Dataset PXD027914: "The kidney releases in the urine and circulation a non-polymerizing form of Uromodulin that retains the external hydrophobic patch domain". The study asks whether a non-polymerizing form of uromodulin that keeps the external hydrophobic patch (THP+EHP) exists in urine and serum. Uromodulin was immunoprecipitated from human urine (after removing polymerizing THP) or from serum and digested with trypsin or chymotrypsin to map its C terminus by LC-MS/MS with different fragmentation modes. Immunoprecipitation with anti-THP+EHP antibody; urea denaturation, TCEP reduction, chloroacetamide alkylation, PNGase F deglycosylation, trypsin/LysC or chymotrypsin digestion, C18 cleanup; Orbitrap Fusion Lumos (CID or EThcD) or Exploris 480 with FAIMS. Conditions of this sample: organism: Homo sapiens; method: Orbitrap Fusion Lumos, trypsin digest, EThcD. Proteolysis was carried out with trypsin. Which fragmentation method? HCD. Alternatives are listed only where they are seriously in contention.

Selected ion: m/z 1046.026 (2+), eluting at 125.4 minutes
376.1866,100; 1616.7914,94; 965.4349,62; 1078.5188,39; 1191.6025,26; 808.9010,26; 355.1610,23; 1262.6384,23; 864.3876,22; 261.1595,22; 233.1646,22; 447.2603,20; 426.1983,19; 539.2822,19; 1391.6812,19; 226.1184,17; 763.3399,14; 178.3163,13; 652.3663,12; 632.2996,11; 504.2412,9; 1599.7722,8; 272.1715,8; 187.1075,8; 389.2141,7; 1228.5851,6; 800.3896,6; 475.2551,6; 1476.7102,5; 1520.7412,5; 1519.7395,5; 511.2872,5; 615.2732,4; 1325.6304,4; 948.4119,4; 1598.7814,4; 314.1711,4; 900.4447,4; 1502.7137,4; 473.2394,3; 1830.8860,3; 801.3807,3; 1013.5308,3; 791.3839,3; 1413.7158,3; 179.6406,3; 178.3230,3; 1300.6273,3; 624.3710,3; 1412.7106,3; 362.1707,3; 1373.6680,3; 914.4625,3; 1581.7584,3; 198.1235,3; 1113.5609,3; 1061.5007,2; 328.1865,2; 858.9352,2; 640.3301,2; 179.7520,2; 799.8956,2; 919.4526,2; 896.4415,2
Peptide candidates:
- FLDVPQEALITTMQDNQK (99%)
Explained intensity: 87%
Bonds covered: 14 of 17
Precursor neutral mass: 2090.037 Da
Residues whose order the peaks leave open: F1-L2, N16-K18
Annotated peaks: b3 (376.1866), y14 (1616.7914), y8 (965.4349), y9 (1078.5188), y10 (1191.6025), y14 2+ (808.9010), internal PQE (355.1610), y11 (1262.6384), y7 (864.3876), b2 (261.1595), a2 (233.1646), a4 (447.2603), internal PQEA (426.1983), internal PQEAL (539.2822), y12 (1391.6812), internal PQ (226.1184), y6 (763.3399), internal PQEALI (652.3663), y5 (632.2996), y4 (504.2412), y14-NH3 (1599.7722), y3 (389.2141), y14-NH3 2+ (800.3896), b4 (475.2551), y13 M+1 (1520.7412), y13 (1519.7395), y5-NH3 (615.2732), y8-NH3 (948.4119), y14-H2O (1598.7814), internal EAL (314.1711), b8 (900.4447), y13-NH3 (1502.7137), y16 (1830.8860), b9 (1013.5308), y12-H2O (1373.6680), internal PQ-CO (198.1235), y9-NH3 (1061.5007), internal LDV (328.1865), y14-H2O 2+ (799.8956)